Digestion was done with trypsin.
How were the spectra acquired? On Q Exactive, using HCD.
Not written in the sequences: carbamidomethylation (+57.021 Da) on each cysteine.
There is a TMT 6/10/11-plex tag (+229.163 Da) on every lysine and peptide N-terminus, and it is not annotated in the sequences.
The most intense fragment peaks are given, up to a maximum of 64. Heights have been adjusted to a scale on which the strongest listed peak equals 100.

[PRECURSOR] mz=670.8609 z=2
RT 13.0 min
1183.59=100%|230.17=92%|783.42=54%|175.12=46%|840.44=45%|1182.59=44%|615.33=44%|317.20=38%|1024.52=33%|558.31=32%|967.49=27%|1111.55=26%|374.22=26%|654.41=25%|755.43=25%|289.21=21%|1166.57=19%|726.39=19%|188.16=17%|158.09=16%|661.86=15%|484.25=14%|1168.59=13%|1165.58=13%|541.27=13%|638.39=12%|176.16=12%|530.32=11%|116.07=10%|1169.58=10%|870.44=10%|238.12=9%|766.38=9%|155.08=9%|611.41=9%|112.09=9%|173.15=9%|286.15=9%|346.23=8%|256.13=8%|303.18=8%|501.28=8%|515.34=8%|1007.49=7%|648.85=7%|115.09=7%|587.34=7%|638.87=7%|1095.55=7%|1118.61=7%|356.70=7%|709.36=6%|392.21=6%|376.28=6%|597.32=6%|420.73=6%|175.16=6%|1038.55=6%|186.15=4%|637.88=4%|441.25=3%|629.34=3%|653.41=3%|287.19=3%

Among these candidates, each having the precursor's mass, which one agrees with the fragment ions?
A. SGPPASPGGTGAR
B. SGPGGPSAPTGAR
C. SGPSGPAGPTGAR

SGPSGPAGPTGAR, labeled C.

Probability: 0.99
Fragment ions:
230.17  tag ion
783.42  b7+
175.12  y1+
840.44  b8+
615.33  b5+
317.20  b1+
1024.52  y12+
558.31  b4+
967.49  y11+
374.22  b2+
755.43  a7+
289.21  a1+
726.39  y8+
158.09  y1-NH3+
661.86  prec-H2O++
484.25  y11++
541.27  y6-NH3+
530.32  a4+
870.44  y10+
238.12  int GPT-H2O
766.38  y9-NH3+
155.08  int GP
112.09  immonium R-NH3
286.15  y3-NH3+
346.23  a2+
256.13  int GPT
303.18  y3+
501.28  y5+
1007.49  y12-NH3+
587.34  a5+
1095.55  b11+
709.36  y8-NH3+
392.21  y9++
597.32  b5-H2O+
1038.55  b10+
629.34  y7+